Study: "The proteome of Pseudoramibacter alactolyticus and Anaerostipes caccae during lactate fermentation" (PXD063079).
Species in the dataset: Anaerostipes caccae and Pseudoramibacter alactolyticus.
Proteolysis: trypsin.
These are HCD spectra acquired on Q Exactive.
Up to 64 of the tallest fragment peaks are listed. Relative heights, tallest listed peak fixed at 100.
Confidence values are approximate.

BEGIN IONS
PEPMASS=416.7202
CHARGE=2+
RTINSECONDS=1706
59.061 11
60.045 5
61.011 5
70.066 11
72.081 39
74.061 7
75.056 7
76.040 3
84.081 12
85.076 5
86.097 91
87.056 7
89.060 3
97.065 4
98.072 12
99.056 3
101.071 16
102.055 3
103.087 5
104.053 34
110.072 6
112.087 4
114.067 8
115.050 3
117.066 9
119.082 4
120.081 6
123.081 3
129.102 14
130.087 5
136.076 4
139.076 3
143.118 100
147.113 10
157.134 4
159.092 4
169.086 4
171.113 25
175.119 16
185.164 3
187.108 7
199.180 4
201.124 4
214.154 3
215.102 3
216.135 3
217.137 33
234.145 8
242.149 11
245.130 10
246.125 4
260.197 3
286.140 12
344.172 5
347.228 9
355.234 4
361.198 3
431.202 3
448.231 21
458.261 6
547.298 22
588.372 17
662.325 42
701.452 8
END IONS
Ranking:
#1 GLDVSWR (99%)
PTMs: none
Molecular formula: C37H57N11O11
Calculated monoisotopic mass: 831.4239 Da
Precursor mass error: +2.3 ppm
Explained intensity: 53%
Bond coverage: 5 of 6
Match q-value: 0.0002
From protein: Uncharacterized protein (ANACAC_00962, B0MC19)
Protein positions: 117-123
Taxon: Anaerostipes caccae
Interpreted peaks: 143.12 -> a2, 86.10 -> Imm-L/I, 662.33 -> y5, 72.08 -> Imm-V, 171.11 -> b2, 547.30 -> y4, 448.23 -> y3, 175.12 -> y1, 286.14 -> b3, 187.11 -> int VS, 344.17 -> y2-NH3, 60.05 -> Imm-S, 112.09 -> Imm-R-NH3, 159.09 -> Imm-W, 431.20 -> y3-NH3, 361.20 -> y2, 215.10 -> int DV